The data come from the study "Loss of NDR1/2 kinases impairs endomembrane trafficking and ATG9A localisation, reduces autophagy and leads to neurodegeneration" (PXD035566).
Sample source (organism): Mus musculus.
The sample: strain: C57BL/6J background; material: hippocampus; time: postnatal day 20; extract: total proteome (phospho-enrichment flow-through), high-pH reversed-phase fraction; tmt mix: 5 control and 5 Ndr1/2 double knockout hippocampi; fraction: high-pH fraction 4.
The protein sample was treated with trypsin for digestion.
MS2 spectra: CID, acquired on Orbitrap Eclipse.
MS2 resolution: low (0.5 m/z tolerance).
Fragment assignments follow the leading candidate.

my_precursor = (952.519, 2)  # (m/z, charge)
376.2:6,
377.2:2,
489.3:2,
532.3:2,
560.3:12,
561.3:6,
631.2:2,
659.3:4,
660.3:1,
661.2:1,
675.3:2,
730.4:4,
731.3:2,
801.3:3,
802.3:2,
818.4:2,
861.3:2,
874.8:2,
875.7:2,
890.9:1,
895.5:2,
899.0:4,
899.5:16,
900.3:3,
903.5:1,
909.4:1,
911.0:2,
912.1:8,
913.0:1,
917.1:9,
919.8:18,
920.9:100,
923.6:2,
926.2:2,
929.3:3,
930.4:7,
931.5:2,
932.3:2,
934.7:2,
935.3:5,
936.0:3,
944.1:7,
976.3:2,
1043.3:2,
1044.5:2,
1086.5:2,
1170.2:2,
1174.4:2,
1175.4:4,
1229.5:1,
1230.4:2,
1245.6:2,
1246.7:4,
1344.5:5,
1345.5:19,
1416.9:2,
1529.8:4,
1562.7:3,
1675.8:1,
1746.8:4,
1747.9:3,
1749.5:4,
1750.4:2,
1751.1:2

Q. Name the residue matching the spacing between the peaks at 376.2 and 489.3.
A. gap=113.1; residue=leucine or isoleucine (L/I); residue mass=113.1

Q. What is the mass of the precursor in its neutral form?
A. (m/z − 1.00728) × 2 = 1903.023 Da.

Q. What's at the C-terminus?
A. Residue: lysine (K).

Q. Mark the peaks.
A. 376.2: y1 | 377.2: y1 iso1 | 489.3: y2 | 560.3: y3 or b3 | 659.3: b4 | 660.3: b4 iso1 | 730.4: b5 | 731.3: b5 iso1 | 801.3: b6 | 802.3: b6 iso1 | 861.3: y6 | 929.3: b7 | 1229.5: b10 | 1245.6: y10 | 1344.5: b11

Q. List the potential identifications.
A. [+229.1629]-LGC[+57.0215]VAAQNGEDAIK[+229.1629] (0.99)

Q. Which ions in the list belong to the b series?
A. b4, b5, b6, b7, b10 and b11.

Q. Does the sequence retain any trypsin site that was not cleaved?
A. None were missed.